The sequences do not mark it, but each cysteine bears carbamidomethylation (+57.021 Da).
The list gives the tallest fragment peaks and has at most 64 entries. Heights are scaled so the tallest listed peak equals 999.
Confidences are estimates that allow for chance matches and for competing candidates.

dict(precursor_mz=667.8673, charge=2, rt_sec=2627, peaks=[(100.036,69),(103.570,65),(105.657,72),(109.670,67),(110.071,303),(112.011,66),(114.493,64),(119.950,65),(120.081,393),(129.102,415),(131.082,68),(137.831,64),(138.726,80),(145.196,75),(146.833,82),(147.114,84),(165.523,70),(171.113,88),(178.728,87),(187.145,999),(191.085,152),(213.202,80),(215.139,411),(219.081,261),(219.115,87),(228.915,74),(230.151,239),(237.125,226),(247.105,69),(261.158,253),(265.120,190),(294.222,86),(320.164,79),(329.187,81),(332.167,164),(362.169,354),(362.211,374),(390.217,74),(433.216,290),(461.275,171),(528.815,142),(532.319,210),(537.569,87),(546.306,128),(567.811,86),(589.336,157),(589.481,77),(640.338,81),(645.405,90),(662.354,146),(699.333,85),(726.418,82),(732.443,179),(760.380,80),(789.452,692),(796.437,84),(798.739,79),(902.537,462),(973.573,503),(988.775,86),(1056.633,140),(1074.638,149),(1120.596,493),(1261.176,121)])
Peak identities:
* 187.145 = a2
* 789.452 = y8
* 973.573 = y10
* 1120.596 = y11
* 902.537 = y9
* 215.139 = b2
* 362.211 = y3
* 362.169 = b3
* 433.216 = b4
* 219.081 = M(+15.99)A internal
* 261.158 = y2
* 230.151 = TK internal
* 532.319 = y5
* 732.443 = y7
* 461.275 = y4
* 332.167 = LM(+15.99)A internal
* 191.085 = M(+15.99)A-CO internal
* 546.306 = b5
* 645.405 = y6
* 171.113 = LG internal
* 329.187 = ALGS internal
First choice: TLM(+15.99)ALGSLAVTKN
Posterior probability: 99%
Chemical formula: C57H103N15O19S; Mass error: -5.6 ppm; Source protein: Transgelin (TAGLN, Q01995); Order not shown by the fragments: T1-L2, K12-N13

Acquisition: Sample organism: Homo sapiens. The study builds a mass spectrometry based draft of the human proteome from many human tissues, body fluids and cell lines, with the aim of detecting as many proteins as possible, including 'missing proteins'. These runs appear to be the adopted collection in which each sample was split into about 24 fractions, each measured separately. Fragmentation was carried out by HCD.